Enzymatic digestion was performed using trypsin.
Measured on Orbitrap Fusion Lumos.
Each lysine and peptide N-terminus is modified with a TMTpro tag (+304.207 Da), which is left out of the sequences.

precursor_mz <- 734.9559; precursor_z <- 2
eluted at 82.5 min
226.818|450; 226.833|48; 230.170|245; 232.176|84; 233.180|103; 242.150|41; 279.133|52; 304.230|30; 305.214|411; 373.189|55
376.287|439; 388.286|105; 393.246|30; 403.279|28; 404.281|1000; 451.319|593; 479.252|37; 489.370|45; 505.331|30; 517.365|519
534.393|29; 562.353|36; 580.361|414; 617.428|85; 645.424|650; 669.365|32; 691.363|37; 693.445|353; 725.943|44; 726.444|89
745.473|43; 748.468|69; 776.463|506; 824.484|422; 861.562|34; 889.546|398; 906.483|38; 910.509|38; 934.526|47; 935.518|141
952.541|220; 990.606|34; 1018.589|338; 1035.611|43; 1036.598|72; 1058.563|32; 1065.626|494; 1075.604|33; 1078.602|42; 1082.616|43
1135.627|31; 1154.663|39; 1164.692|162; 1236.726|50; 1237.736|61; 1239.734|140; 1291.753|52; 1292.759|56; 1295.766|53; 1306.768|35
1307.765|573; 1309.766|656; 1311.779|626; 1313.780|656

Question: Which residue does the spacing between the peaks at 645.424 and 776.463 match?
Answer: The gap comes to 131.039. The residue that fits is methionine (M), residue mass 131.040.

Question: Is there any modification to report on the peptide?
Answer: No, there is none to report.

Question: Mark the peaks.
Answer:
451.32,y1
580.36,y2
693.45,y3
824.48,y4
952.54,y5
1065.63,y6
404.28,b1
517.37,b2
645.42,b3
776.46,b4
889.55,b5
1018.59,b6
562.35,y2-18
934.53,y5-18
935.52,y5-17
376.29,a1
489.37,a2
617.43,a3
748.47,a4
725.94,prec-18^2
726.44,prec-17^2
242.15,LQ internal
373.19,LQM internal
305.21,tag ion

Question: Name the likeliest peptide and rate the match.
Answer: {"VLQMLEK": 0.99}

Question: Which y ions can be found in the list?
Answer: y1, y2, y3, y4, y5 and y6.

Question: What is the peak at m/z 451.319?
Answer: For m/z 451.319, the assignment is y1: the last residue (K), charge 1+.